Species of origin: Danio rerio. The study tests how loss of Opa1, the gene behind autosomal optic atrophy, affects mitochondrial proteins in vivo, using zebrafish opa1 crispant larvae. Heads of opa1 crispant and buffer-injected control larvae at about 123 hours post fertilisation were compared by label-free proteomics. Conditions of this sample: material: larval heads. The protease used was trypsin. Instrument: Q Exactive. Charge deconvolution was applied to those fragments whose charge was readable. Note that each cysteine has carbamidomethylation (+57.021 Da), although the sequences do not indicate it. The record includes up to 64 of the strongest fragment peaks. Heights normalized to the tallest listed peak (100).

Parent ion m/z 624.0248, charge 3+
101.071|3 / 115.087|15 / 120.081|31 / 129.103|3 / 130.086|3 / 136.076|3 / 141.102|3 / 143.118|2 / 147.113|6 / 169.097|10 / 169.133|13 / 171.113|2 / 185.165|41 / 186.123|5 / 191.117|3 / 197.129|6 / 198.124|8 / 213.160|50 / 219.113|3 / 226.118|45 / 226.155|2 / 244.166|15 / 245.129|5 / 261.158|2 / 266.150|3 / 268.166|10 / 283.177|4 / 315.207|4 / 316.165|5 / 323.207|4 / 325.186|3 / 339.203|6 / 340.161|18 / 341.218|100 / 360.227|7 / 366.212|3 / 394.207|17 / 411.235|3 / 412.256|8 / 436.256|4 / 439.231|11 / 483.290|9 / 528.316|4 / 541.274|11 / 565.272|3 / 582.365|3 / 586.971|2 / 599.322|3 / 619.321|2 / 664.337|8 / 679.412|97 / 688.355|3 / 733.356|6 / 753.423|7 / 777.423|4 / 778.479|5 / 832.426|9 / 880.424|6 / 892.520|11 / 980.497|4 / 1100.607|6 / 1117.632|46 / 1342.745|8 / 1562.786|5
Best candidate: VLFPAPQPQNVPVAAPPK, probability 0.99
Chemical formula: C89H140N22O22
Calculated mass: 1869.0513 Da
Precursor error: +0.7 ppm
Share of listed intensity explained: 86%
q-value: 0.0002
Protein match: NAD(P) transhydrogenase, mitochondrial isoform X1 (nnt, A0AC58I8H8)
Residues: 430-447
Neutral mass: 1869.053 Da
Order not fixed by the main ion series: V1-L2, P4-A5, P6-Q7, P8-Q9
Identified fragments: y1 = 147.113, y2 = 244.166, y3 = 341.218, y3²⁺ = 171.113, y4 = 412.256, y5 = 483.290, y6 = 582.365, y7 = 679.412, y8 = 778.479, y9 = 892.520, y11 = 1117.632, y13 = 1342.745, b2 = 213.160, b3 = 360.227, b5 = 528.316, b7 = 753.423, y1-H2O = 129.103, y1-NH3 = 130.086, y2-H2O = 226.155, y3-H2O = 323.207, y11-NH3 = 1100.607, a2 = 185.165, int PA-CO = 141.102, int PA = 169.097, int VP-CO = 169.133, int VP = 197.129, int PQ-CO = 198.124, int PQ = 226.118, int FP = 245.129, int LF = 261.158, int PAP = 266.150, int PVA = 268.166, int FPA = 316.165, int PVAA = 339.203, int PQN = 340.161, int PAPQ = 394.207, int PVAAP = 436.256, int PQNV = 439.231, int PQPQN = 565.272, int PAPQPQ = 619.321, int PQPQNV = 664.337, imm Q = 101.071, imm F = 120.081